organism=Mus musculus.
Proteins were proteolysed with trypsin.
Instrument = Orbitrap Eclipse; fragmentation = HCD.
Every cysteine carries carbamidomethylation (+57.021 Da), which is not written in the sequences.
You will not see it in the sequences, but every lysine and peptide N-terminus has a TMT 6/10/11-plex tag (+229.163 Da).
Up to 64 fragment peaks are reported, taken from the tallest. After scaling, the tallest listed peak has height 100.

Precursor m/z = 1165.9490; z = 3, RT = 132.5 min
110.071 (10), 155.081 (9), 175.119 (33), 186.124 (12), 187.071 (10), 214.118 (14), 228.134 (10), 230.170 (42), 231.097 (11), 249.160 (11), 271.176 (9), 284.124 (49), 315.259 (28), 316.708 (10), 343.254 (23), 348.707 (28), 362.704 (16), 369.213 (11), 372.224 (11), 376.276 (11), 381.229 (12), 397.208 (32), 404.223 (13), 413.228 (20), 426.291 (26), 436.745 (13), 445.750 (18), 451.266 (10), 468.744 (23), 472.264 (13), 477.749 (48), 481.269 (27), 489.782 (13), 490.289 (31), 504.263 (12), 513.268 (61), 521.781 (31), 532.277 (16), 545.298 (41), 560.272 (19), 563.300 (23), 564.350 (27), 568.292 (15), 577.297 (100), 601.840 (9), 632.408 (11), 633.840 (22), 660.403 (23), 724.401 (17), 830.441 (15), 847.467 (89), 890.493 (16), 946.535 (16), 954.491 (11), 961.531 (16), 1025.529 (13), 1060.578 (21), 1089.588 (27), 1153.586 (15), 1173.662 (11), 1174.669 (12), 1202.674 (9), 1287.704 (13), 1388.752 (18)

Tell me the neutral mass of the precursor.
Neutral mass = 3 × (m/z − 1.00728) = 3494.825 Da.

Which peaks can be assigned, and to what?
175.119	y1
451.266	y3
564.350	y4
847.467	y7
946.535	y8
1060.578	y9
1173.662	y10
1287.704	y11
1388.752	y12
343.254	b1
490.289	b2
724.401	b4
362.704	b4^2+
413.228	b5^2+
954.491	b6
477.749	b6^2+
1025.529	b7
513.268	b7^2+
1153.586	b8
577.297	b8^2+
633.840	b9^2+
271.176	y2-NH3
830.441	y7-NH3
426.291	b2-CH4SO
660.403	b4-CH4SO
404.223	b5-H2O^2+
890.493	b6-CH4SO
468.744	b6-H2O^2+
961.531	b7-CH4SO
504.263	b7-H2O^2+
1089.588	b8-CH4SO
568.292	b8-H2O^2+
1202.674	b9-CH4SO
315.259	a1
155.081	PG internal
186.124	VN-CO internal
187.071	GE internal
214.118	VN internal
228.134	NL internal
231.097	TE internal
284.124	PGE internal
397.208	PGEL internal
560.272	PGELY internal
110.071	H immonium
230.170	whole tag
1174.669	y10 13C

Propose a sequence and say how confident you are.
IM[+15.9949]PHTEAQIVNVETGELTNLNVPGELYIR (near certain)

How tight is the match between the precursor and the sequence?
That is an error of -0.9 ppm, since the calculated m/z is 1165.9500.